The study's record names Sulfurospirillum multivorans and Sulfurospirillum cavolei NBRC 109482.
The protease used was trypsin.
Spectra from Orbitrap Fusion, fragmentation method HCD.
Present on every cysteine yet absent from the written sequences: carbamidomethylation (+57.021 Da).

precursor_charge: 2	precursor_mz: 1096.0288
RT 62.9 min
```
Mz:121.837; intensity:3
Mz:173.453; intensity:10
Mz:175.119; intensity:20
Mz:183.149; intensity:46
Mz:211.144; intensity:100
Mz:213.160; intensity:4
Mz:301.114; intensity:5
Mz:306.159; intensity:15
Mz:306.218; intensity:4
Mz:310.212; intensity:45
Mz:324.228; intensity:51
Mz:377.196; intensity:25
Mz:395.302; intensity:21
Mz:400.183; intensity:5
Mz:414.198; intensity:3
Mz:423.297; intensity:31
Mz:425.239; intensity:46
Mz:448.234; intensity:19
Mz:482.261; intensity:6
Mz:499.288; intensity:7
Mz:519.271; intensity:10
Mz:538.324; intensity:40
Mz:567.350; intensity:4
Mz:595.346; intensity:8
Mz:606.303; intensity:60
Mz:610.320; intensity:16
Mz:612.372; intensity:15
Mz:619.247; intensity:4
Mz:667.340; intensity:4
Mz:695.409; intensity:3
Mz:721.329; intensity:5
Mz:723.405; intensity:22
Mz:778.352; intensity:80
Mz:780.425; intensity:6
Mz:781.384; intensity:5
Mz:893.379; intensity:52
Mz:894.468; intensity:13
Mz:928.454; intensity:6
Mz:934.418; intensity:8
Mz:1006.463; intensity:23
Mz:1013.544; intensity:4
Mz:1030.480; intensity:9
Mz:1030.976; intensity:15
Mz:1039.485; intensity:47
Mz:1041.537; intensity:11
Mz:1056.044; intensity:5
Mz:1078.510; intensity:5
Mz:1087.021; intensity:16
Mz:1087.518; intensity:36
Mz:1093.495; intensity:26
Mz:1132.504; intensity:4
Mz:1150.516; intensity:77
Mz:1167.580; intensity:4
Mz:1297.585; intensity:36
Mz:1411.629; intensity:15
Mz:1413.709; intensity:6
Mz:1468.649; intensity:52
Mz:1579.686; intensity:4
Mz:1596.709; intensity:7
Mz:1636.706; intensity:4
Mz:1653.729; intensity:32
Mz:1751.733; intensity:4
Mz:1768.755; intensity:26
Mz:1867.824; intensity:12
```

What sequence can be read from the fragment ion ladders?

With a charge of 2+, the precursor at m/z 1096.0288 amounts to 2190.043 Da as a neutral molecule.

Here is the y series, read from the C-terminus and starting from water plus a proton (19.018):
y1 175.119: +156.101 = R
y2 306.159: +131.040 = M
y3 377.196: +71.037 = A
y4 448.234: +71.038 = A
y5 519.271: +71.037 = A
y6 606.303: +87.032 = S
y7 721.329: +115.026 = D
y8 778.352: +57.023 = G
y9 893.379: +115.027 = D
y10 1006.463: +113.084 = L/I
y11 1093.495: +87.032 = S
y12 1150.516: +57.021 = G
y13 1297.585: +147.069 = F
y14 1411.629: +114.044 = N
y15 1468.649: +57.020 = G
y16 1596.709: +128.060 = Q
y17 1653.729: +57.020 = G
y18 1768.755: +115.026 = D
y19 1867.824: +99.069 = V
The last y ion falls 323.23 short of MH+, which corresponds to residues not identified by this step

The b ladder begins at 1.007 (a proton) and is read from the N-terminus:
b2 211.144: +210.137 = a mass that would fit L/I + P
b3 324.228: +113.084 = L/I
b4 423.297: +99.069 = V
b5 538.324: +115.027 = D
b6 595.346: +57.022 = G
b7 723.405: +128.059 = Q
b8 780.425: +57.020 = G
b9 894.468: +114.043 = N
b10 1041.537: +147.069 = F
b 1413.709: +372.172 = a mass that would fit W + W

From these steps alone: [210.137]LVDGQGNFGSLDGDSAAAMR. Leu and Ile weigh the same, so both are written L.

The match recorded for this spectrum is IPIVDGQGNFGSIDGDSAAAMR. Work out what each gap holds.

IP weighs 210.137, for the gap of 210.137.
Whole peptide: calculated 2190.038 Da, measured 2190.043.

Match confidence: 99%
Assigned peaks: b(2) = 211.14; y(8) = 778.35; y(12) = 1150.52; y(6) = 606.30; y(15) = 1468.65; y(9) = 893.38; b(3) = 324.23; y(21)^2 = 1039.49; a(2) = 183.15; internal PIVD = 425.24; internal PIV = 310.21; b(5) = 538.32; y(13) = 1297.59; prec-NH3^2 = 1087.52; y(17) = 1653.73; b(4) = 423.30; y(18) = 1768.76; y(11) = 1093.50; y(3) = 377.20; y(10) = 1006.46; b(7) = 723.41; a(4) = 395.30; y(1) = 175.12; y(4) = 448.23; internal PIVDGQ = 610.32; prec-H2O^2 = 1087.02; y(2) = 306.16; y(21)-NH3^2 = 1030.98; y(14) = 1411.63; b(9) = 894.47; y(19) = 1867.82; b(10) = 1041.54; y(5) = 519.27; y(21)-H2O^2 = 1030.48; b(6) = 595.35; y(19)^2 = 934.42; y(16) = 1596.71; b(8) = 780.43; internal PIVDG = 482.26; b(14) = 1413.71; internal VDGQ = 400.18; y(7) = 721.33; internal DGQ = 301.11; y(18)-NH3 = 1751.73; y(16)-NH3 = 1579.69; y(17)-NH3 = 1636.71; b(3)-H2O = 306.22; a(10) = 1013.54; b(12)-H2O = 1167.58; a(6) = 567.35; internal IV = 213.16; y(12)-H2O = 1132.50; a(7) = 695.41